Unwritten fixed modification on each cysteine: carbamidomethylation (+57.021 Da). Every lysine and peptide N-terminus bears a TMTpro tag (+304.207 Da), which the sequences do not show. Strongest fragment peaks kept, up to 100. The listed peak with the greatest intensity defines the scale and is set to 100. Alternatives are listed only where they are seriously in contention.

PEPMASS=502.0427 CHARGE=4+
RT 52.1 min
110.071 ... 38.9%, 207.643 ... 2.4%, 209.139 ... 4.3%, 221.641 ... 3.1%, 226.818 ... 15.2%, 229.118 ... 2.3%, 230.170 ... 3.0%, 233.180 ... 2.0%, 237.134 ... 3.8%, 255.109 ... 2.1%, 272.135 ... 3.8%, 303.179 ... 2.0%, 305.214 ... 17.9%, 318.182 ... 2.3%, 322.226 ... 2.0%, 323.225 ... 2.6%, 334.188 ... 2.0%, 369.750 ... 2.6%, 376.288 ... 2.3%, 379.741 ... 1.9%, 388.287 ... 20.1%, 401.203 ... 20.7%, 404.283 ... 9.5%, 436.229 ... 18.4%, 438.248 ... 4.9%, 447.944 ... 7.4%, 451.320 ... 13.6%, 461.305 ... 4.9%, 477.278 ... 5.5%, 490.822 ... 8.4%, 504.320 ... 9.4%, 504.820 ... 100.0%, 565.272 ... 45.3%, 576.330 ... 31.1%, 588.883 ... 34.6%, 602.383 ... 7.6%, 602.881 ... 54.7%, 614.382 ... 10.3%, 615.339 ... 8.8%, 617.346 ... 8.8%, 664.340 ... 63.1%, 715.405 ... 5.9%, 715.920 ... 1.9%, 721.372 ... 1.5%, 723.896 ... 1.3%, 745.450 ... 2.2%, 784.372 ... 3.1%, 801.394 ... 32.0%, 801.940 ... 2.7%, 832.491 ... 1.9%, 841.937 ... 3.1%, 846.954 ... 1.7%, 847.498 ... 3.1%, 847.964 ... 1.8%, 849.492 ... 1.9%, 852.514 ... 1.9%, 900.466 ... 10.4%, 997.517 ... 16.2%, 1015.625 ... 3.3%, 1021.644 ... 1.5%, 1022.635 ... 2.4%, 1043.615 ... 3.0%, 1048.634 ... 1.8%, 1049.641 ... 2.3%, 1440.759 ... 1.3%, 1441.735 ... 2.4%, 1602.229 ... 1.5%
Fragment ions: imm. H 110.07 | int VH-CO 209.14 | int VE 229.12 | int VH 237.13 | y2-NH3 272.14 | cleaved tag 305.21 | int PVH 334.19 | a1 376.29 | y6++ 401.20 | b1 404.28 | y3 436.23 | b7+++ 447.94 | b2 461.31 | y9+++ 477.28 | b4++ 504.82 | y4 565.27 | b3 576.33 | b6++ 602.88 | y5 664.34 | y9++ 715.41 | y6-NH3 784.37 | y6 801.39 | y7 900.47 | y8 997.52
Suggested sequence: VGDKPVHVEFNR, probability 0.99
Modifications: only the fixed ones; Molecular formula: C78[13C]14H147N21[15N]4O24; Monoisotopic mass: 2004.1402 Da; Cleavages seen: 9 of 11; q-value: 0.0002; From protein: histidine kinase (Bd0584, Q6MQ95); Protein positions: 389-400; Protein's organism: Bdellovibrio bacteriovorus; Precursor neutral mass: 2004.142 Da; Order taken from the database: F10-R12

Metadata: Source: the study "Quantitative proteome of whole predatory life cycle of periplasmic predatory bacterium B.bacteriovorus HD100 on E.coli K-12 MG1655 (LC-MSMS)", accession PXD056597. The sample derives from Bdellovibrio bacteriovorus HD100. Sample conditions: strain: HD100 and K-12 MG1655; material: cell pellet; genotype: wild type; medium: Ca/HEPES buffer. The protease used was trypsin. The peptides were measured on Orbitrap Fusion Lumos.